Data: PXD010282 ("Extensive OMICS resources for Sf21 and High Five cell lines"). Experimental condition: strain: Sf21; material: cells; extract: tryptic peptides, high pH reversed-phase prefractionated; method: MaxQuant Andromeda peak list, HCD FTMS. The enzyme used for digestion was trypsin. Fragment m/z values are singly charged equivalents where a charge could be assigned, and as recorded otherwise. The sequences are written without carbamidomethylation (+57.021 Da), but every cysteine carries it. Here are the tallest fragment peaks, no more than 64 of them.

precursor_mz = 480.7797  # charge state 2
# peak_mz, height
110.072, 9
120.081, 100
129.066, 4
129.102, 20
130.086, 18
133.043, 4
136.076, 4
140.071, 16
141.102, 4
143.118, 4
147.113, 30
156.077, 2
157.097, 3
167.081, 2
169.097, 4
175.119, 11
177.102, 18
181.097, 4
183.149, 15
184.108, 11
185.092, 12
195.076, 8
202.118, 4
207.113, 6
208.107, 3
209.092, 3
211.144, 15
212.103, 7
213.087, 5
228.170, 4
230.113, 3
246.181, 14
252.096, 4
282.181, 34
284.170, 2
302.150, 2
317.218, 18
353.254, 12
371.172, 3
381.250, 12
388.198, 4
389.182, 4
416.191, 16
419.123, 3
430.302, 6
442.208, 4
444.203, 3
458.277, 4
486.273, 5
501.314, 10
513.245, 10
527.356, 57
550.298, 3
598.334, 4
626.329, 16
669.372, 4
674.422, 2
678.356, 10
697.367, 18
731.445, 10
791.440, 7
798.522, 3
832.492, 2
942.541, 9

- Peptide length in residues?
  Number of residues: 9.

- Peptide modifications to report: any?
  Modifications to report: none.

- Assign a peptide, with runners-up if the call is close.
  QTGFPLAVK 99%

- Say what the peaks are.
  147.113 y1, 246.181 y2, 317.218 y3, 430.302 y4, 527.356 y5, 674.422 y6, 731.445 y7, 832.492 y8, 230.113 b2, 129.102 y1-H2O, 130.086 y1-NH3, 228.170 y2-H2O, 212.103 b2-H2O, 213.087 b2-NH3, 416.191 b4-H2O, 513.245 b5-H2O, 626.329 b6-H2O, 697.367 b7-H2O, 202.118 a2, 183.149 int PL-CO, 211.144 int PL, 282.181 int PLA, 302.150 int GFP, 381.250 int PLAV, 120.081 imm. F

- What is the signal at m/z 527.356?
  mz=527.356; ion=y5; description=the last 5 residues (PLAVK), charge 1+

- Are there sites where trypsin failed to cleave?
  It has none.

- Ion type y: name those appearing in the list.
  y1, y2, y3, y4, y5, y6, y7 and y8.